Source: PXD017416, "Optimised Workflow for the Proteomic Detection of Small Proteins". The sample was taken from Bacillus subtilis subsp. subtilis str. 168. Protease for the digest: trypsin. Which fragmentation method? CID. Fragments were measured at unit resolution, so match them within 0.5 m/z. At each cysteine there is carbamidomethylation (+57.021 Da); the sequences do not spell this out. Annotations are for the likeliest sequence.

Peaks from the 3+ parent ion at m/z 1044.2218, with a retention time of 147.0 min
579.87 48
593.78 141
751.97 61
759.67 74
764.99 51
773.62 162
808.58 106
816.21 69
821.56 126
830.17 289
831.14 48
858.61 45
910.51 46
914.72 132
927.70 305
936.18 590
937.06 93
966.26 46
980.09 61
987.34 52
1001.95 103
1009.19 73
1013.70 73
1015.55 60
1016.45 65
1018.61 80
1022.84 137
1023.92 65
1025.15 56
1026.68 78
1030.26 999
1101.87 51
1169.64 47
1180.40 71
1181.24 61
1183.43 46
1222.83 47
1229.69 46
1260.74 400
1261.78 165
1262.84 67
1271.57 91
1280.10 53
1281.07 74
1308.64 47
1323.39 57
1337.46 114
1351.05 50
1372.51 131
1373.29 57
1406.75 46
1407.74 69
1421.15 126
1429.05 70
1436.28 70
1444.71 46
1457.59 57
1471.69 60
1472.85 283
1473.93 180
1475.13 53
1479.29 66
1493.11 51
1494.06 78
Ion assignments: y13 1260.74, y15 1472.85, y20²⁺ 1022.84, b10²⁺ 593.78, b13²⁺ 773.62, b14²⁺ 830.17, b16²⁺ 936.18, b17²⁺ 1001.95, b23²⁺ 1280.10, b25²⁺ 1372.51, b23-H2O²⁺ or b23-NH3²⁺ 1271.57, y15 M+1 1473.93
Potential peptides:
#1 [+43.0058]-GPRRVSPFFVPMMIPDMATGQISIALGAK [0.65]
Observed mass: 3129.644 Da